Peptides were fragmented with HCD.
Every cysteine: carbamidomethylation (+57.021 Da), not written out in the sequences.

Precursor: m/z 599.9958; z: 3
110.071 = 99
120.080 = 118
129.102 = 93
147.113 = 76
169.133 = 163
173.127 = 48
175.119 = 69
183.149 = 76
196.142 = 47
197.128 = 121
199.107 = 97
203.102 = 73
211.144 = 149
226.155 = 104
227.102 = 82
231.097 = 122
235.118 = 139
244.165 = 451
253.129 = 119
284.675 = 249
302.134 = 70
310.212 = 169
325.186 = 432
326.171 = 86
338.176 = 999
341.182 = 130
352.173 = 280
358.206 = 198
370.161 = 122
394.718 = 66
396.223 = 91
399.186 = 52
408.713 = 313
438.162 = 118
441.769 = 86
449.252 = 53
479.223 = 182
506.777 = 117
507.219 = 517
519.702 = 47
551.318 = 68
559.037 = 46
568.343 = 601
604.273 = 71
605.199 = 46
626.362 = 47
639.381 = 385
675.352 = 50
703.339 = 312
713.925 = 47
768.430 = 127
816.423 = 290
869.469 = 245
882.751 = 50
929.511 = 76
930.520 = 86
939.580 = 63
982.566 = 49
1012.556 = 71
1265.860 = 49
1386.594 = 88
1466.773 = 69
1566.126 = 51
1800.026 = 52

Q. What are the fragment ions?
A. 147.113 = y1, 244.165 = y2, 358.206 = y3, 568.343 = y5, 284.675 = y5^2, 639.381 = y6, 768.430 = y7, 869.469 = y8, 227.102 = b2, 703.339 = b6, 352.173 = b6^2, 816.423 = b7, 408.713 = b7^2, 929.511 = b8, 129.102 = y1-H2O, 226.155 = y2-H2O, 341.182 = y3-NH3, 551.318 = y5-NH3, 506.777 = b9-H2O^2, 199.107 = a2, 183.149 = PI-CO internal, 203.102 = TE-CO internal, 211.144 = PI internal, 231.097 = TE internal, 235.118 = HP internal, 302.134 = TEA internal, 325.186 = PLN internal, 396.223 = APLN internal, 399.186 = TEAP internal, 110.071 = Imm-H, 930.520 = b8 iso1

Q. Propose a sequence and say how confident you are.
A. PEEHPILLTEAPLNPK (prob. 99%)

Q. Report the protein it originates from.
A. Putative beta-actin-like protein 3 (POTEKP, Q9BYX7), residues 98 to 113 (not unique: other genes encoding it, 3).

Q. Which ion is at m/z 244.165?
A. That's y2 at m/z 244.165, in other words the last 2 residues (PK), charge 1+.

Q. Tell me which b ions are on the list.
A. b2, b6, b7 and b8.

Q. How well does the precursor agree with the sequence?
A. Theoretical m/z 599.9964; mass error -0.9 ppm.